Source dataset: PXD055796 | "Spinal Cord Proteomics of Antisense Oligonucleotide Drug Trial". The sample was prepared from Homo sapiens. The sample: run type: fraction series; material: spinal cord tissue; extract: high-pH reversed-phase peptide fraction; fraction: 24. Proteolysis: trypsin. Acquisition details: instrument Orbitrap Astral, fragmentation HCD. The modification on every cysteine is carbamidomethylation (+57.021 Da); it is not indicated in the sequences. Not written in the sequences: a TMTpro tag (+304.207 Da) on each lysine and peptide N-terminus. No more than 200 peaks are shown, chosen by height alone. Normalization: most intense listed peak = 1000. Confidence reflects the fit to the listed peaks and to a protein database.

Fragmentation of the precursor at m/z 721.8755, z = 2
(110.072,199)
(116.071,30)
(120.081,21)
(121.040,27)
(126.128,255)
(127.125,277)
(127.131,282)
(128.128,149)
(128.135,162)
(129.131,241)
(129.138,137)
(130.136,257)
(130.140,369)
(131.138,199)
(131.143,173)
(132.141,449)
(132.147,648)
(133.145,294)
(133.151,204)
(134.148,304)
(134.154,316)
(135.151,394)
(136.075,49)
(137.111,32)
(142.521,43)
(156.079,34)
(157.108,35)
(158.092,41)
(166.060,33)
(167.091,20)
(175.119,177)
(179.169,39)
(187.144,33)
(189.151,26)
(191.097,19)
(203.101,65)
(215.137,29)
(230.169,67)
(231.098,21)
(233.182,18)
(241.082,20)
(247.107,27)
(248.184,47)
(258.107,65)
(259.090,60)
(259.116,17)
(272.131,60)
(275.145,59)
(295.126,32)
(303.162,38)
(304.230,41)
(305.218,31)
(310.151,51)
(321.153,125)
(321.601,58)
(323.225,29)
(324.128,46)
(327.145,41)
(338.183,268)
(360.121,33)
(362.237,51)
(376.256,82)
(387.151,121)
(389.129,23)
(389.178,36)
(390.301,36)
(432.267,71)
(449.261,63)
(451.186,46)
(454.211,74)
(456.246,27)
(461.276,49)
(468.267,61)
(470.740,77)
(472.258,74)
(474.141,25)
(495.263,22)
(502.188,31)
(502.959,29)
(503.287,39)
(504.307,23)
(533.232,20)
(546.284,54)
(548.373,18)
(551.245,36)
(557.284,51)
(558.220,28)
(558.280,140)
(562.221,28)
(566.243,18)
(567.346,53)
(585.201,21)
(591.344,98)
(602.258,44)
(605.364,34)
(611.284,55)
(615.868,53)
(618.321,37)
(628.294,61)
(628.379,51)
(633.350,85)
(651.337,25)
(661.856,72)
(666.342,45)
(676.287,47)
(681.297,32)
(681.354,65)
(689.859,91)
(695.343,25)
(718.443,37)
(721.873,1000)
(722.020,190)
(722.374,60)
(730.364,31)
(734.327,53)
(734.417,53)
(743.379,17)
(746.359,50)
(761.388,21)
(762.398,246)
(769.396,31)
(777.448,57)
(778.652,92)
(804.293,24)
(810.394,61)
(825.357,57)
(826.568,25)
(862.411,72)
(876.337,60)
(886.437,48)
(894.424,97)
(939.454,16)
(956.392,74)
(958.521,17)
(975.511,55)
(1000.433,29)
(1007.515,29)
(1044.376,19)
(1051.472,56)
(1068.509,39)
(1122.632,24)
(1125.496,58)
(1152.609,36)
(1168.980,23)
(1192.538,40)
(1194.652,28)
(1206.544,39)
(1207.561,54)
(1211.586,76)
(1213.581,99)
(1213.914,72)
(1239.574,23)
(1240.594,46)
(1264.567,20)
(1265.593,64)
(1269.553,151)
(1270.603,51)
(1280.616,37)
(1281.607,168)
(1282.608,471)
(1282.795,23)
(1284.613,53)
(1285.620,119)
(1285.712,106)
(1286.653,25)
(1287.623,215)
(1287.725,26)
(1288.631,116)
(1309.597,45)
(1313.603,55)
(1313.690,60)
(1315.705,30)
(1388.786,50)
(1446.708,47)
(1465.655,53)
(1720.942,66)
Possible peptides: {"AQEEITEYR": "98%"}
Mods: only the fixed ones | Mass error: -0.6 ppm | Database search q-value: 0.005 | Source protein: Neurofilament heavy polypeptide (NEFH, P12036) | Residues: 314-322 | Precursor neutral mass: 1441.736 Da | Cleavage: one end was not made by the enzyme | Order taken from the database: I5-E7
Annotated peaks: tag reporter at 126.13, tag reporter at 127.13, tag reporter at 127.13, tag reporter at 128.13, tag reporter at 128.14, tag reporter at 129.13, tag reporter at 129.14, tag reporter at 130.14, tag reporter at 130.14, tag reporter at 131.14, tag reporter at 131.14, tag reporter at 132.14, tag reporter at 132.15, tag reporter at 133.15, tag reporter at 133.15, tag reporter at 134.15, tag reporter at 134.15, tag reporter at 135.15, imm Y at 136.08, y1-18 at 157.11, y1-17 at 158.09, y1 at 175.12, y2-17 at 321.15, y2 at 338.18, b1 at 376.26, b2 at 504.31, y4-17 at 551.25, a3 at 605.36, b3 at 633.35, y5 at 681.35, parent^2+ at 721.87, parent^2+ 13C at 722.37, b4 at 762.40, y6 at 810.39, y7 at 939.45, b6-18 at 958.52